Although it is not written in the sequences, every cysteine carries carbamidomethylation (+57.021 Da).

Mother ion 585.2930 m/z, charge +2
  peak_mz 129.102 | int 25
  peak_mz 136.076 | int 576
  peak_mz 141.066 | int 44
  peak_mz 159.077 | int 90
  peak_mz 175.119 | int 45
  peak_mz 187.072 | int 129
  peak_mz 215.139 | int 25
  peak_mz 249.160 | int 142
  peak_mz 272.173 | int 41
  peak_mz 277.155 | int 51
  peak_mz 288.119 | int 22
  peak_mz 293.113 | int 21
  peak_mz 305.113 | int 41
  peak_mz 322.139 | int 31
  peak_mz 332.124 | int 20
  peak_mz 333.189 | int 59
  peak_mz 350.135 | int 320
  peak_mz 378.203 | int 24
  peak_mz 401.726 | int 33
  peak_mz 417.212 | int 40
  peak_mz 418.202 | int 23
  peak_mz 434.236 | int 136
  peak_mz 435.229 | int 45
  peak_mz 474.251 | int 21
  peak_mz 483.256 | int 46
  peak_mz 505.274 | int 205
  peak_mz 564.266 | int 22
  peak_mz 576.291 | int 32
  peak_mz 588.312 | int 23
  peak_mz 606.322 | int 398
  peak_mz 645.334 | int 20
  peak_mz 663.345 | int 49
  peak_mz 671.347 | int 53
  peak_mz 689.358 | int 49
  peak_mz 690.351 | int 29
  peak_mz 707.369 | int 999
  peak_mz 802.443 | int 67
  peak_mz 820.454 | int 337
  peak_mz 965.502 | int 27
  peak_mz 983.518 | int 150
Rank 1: GEYLTTATGTR (confidence 0.99)
Modified residues: none | Molecular formula: C49H80N14O19 | Share of listed intensity explained: 91% | Measured neutral mass: 1168.571 Da | Order not fixed by the main ion series: G1-E2, G9-T10
Fragment assignments:
  136.08 Imm-Y
  159.08 a2
  175.12 y1
  187.07 b2
  215.14 internal LT
  249.16 internal YL-CO
  277.16 internal YL
  293.11 internal EY
  322.14 a3
  332.12 b3-H2O
  333.19 y3
  350.14 b3
  378.20 internal YLT
  401.73 y8-H2O^2+
  417.21 y4-NH3
  434.24 y4
  483.26 y9-H2O^2+
  505.27 y5
  564.27 b5
  576.29 parent-H2O^2+
  588.31 y6-H2O
  606.32 y6
  689.36 y7-H2O
  707.37 y7
  802.44 y8-H2O
  820.45 y8
  965.50 y9-H2O
  983.52 y9

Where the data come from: Proteolysis was carried out with trypsin. Mass spectrometer: Q Exactive. Fragmentation method: HCD.